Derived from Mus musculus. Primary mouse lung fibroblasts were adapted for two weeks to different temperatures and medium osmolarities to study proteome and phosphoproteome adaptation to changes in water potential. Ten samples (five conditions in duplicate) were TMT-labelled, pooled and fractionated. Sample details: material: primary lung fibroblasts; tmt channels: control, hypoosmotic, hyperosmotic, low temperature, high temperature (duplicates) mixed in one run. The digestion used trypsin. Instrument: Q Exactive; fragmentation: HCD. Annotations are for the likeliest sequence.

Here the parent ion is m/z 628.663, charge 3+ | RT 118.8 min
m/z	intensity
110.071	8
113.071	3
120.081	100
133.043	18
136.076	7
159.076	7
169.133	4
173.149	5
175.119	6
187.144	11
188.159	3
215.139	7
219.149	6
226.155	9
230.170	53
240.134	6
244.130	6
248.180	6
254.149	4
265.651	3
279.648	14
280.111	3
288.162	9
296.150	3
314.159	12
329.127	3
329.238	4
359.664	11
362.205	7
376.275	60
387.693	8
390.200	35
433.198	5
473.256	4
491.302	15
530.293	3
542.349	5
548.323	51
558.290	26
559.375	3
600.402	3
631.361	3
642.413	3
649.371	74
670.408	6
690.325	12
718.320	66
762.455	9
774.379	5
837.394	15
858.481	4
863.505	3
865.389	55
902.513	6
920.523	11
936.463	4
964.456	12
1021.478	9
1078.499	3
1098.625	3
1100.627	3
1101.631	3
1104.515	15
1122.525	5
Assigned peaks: y1 +K[TMT6plex] at 376.275 | y2 +D at 491.302 | y3 +G at 548.323 | y4 +T at 649.371 | y5 +I at 762.455 | y6 +T at 863.505 | y7 +G at 920.523 | b1 +[TMT6plex]-C[Carbamidomethyl] at 390.200 | b3 +PA at 558.290 | b4 +C[Carbamidomethyl] at 718.320 | b5 +F at 865.389 | b6 +V at 964.456 | b7 +G at 1021.478 | b8 +T at 1122.525 | y4-H2O at 631.361 | y7-H2O at 902.513 | b8-H2O at 1104.515 | a1 at 362.205 | a3 at 530.293 | a4 at 690.325 | a5 at 837.394 | a6 at 936.463 | internal GT at 159.076 | internal TI-CO at 187.144 | internal TI at 215.139 | internal PAC[Carbamidomethyl] at 329.127 | F immonium at 120.081 | C(cam) immonium at 133.043 | cleaved tag at 230.170
Candidate sequences: {"[TMT6plex]-C[Carbamidomethyl]PAC[Carbamidomethyl]FVGTITGDK[TMT6plex]": 0.99}
Modifications: a TMT 6/10/11-plex tag on the N-terminus, carbamidomethylation on C1, carbamidomethylation on C4 and a TMT 6/10/11-plex tag on K13; Elemental formula: C76[13C]8H136N18[15N]2O24S2; Theoretical neutral mass: 1882.9687 Da; Share of listed intensity explained: 79%; Source protein: Phosphoribosylformylglycinamidine synthase (Pfas, Q5SUR0); Taxon: Mus musculus; Observed mass: 1882.967 Da